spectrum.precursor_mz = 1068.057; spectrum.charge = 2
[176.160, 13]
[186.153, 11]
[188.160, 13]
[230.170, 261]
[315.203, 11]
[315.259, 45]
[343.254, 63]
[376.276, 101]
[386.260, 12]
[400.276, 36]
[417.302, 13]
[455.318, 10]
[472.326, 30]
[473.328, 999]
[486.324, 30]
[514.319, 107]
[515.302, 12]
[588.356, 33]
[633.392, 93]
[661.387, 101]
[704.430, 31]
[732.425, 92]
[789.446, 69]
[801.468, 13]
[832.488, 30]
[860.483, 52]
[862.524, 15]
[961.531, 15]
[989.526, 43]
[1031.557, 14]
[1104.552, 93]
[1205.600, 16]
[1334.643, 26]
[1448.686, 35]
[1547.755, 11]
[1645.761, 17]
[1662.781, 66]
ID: [TMT6plex]-LGNFAGAEDTENVDPK[TMT6plex] 99%
Modified residues: a TMT 6/10/11-plex tag on the N-terminus and a TMT 6/10/11-plex tag on K16
Chemical formula: C87[13C]8H149N21[15N]2O32
Share of listed intensity explained: 95%
Backbone bonds with an ion: 15 of 15
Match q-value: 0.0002
Annotation: y2+ = 473.328 | whole tag = 230.170 | b3+ = 514.319 | b4+ = 661.387 | y1+ = 376.276 | a4+ = 633.392 | b9+ = 1104.552 | b5+ = 732.425 | b6+ = 789.446 | b14+ = 1662.781 | b1+ = 343.254 | b7+ = 860.483 | a1+ = 315.259 | b8+ = 989.526 | b2+ = 400.276 | b12+ = 1448.686 | y3+ = 588.356 | a5+ = 704.430 | a3+ = 486.324 | a7+ = 832.488 | b11+ = 1334.643 | b14-NH3+ = 1645.761 | b10+ = 1205.600 | a8+ = 961.531 | y7+ = 1031.557 | y5+ = 801.468 | b13+ = 1547.755 | y2-H2O+ = 455.318

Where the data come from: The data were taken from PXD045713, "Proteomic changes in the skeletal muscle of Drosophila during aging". The biological material was derived from Drosophila melanogaster. Recorded for this sample: run type: fraction series; strain: w1118; material: thorax (skeletal muscle), male; mixed conditions: age 1 week and 8 weeks; fraction: 15. The proteins had been digested by trypsin. The instrument was Orbitrap Fusion, and the fragmentation method was HCD.